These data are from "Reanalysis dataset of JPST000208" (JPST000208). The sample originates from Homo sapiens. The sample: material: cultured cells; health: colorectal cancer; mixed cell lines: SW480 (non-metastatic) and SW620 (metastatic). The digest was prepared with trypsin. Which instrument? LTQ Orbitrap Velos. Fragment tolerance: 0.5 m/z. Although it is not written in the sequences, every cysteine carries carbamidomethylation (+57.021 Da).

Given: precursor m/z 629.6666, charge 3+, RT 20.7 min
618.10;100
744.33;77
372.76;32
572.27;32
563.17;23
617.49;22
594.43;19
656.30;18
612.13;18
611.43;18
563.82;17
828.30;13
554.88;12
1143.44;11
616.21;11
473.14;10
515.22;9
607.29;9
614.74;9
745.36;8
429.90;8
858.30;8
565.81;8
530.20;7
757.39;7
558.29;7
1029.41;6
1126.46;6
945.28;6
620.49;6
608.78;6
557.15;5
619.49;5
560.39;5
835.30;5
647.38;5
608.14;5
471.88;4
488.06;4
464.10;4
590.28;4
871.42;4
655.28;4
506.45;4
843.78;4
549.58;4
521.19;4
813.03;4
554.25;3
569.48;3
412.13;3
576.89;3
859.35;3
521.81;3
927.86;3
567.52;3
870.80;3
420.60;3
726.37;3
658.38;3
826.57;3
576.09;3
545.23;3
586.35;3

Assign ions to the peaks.
473.14: y5 | 744.33: y8 | 372.76: y8++ | 858.30: y9 | 429.90: y9++ | 945.28: y10 | 530.20: y11++ | 565.81: y12++ | 616.21: y13++ | 843.78: y17++ | 656.30: b6 | 757.39: b7 | 828.30: b8 | 1029.41: b10 | 1143.44: b11 | 572.27: b11++ | 870.80: b18++ | 607.29: y13-H2O++ | 1126.46: b11-NH3 | 515.22: b10++ or a5 | 563.17: b11-H2O++ or y17+++ | 745.36: y8 isotope | 859.35: y9 isotope

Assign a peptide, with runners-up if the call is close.
VTDKVLTANSNPSSPSAAK 99%

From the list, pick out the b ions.
b6, b7, b8, b10, b11 and b18.